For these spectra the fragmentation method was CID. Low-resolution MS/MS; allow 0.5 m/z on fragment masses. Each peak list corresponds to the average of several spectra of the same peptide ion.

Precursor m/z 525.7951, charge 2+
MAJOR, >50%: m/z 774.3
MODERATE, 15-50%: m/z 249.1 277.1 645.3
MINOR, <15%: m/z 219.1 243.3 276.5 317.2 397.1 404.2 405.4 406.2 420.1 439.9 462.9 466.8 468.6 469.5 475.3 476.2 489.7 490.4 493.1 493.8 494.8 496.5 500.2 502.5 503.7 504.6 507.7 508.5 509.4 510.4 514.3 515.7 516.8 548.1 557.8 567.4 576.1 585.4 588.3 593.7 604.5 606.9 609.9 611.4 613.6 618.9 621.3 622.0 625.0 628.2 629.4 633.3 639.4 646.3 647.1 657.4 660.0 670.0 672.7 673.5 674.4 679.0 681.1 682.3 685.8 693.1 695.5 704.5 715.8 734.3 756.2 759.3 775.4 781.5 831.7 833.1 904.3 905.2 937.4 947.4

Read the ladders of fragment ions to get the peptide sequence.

For the precursor at m/z 525.7951 in charge state 2+, the neutral mass is 1049.576 Da.

Reading from the C-terminal end, the y series starts at water plus a proton (19.018):
y 317.2: +298.2 = a gap that this step does not resolve
y 404.2: +87.0 = S
y 475.3: +71.1 = A
y 588.3: +113.0 = L/I
y 645.3: +57.0 = G
y 774.3: +129.0 = E
y 937.4: +163.1 = Y
From the final y ion to the whole peptide (MH+): 113.2 = L/I

b ions in order from the N-terminus, measured from a proton (1.007):
b2 277.1: +276.1 = a gap that may be E + F, or E + M(+15.99), or L/I + Y (this step gives no order)
b3 406.2: +129.1 = E
b5 576.1: +169.9 = a gap that may be A + V, or G + L/I (this step gives no order)
b7 734.3: +158.2 = a gap that may be A + S, or G + T (this step gives no order)
b9 904.3: +170.0 = a gap that may be A + V, or G + L/I (this step gives no order)
Remaining mass between the last b ion and MH+ - H2O: 128.3 = K/Q

What the steps support is LYEGLAS(170.0 Da)(K/Q); they leave the rest open. L stands for leucine or isoleucine, which have the same mass.

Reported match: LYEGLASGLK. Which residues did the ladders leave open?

GL weighs 170.106, for the gap of 170.0.
Calculated mass 1049.576 Da; observed 1049.576 Da.

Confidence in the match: 0.99
Marked peaks: 249.1: a2, 277.1: b2, 317.2: y3, 404.2: y4, 405.4: y4 isotope, 406.2: b3, 475.3: y5, 476.2: y5 isotope, 516.8: precursor-H2O^2+, 576.1: b5, 588.3: y6, 645.3: y7, 646.3: y7 isotope, 734.3: b7, 774.3: y8, 775.4: y8 isotope, 904.3: b9, 905.2: b9 isotope, 937.4: y9